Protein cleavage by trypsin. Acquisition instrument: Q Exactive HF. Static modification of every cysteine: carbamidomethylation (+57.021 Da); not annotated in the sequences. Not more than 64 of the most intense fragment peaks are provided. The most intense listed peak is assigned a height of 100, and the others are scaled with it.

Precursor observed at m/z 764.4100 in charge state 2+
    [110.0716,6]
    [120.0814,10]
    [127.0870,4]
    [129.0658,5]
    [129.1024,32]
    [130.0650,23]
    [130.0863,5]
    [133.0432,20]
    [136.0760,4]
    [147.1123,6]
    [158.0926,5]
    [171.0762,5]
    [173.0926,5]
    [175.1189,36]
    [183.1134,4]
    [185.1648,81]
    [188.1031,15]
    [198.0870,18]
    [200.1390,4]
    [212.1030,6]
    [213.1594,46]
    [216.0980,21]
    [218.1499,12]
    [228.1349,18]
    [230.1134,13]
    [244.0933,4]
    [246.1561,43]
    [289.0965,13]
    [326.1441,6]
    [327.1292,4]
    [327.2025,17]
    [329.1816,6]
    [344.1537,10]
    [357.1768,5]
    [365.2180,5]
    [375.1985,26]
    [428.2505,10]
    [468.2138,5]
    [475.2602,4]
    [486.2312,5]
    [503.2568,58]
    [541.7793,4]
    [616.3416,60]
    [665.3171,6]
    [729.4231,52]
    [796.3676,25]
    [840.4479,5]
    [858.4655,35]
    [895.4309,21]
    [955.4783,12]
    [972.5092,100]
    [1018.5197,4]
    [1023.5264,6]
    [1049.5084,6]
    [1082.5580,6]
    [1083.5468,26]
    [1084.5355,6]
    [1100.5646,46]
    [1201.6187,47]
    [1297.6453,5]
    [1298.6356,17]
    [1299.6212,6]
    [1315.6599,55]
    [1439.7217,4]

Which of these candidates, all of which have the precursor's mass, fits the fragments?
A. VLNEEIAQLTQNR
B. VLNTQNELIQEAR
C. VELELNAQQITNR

Option B: VLNTQNELIQEAR. Looking at matched b and y ions, we get 5 for A, 15 for B and 1 for C.

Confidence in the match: 0.99
Peak annotations:
y1-NH3+	158.09
y1+	175.12
a2+	185.16
int. NT-CO	188.10
int. NT-H2O	198.09
int. LN-CO	200.14
int. TQ-H2O	212.10
b2+	213.16
int. NT	216.10
int. LN	228.13
int. TQ	230.11
int. NE	244.09
y2+	246.16
int. NTQ-H2O	326.14
b3+	327.20
int. LNT	329.18
int. NTQ	344.15
int. NEL	357.18
y6++	365.22
y3+	375.20
b4+	428.25
y4-NH3+	486.23
y4+	503.26
y9-H2O++	541.78
y5+	616.34
y6+	729.42
y7+	858.47
y8-NH3+	955.48
y8+	972.51
y9-H2O+	1082.56
y9-NH3+	1083.55
y9+	1100.56
y10+	1201.62
y11-H2O+	1297.65
y11-NH3+	1298.64
y11+	1315.66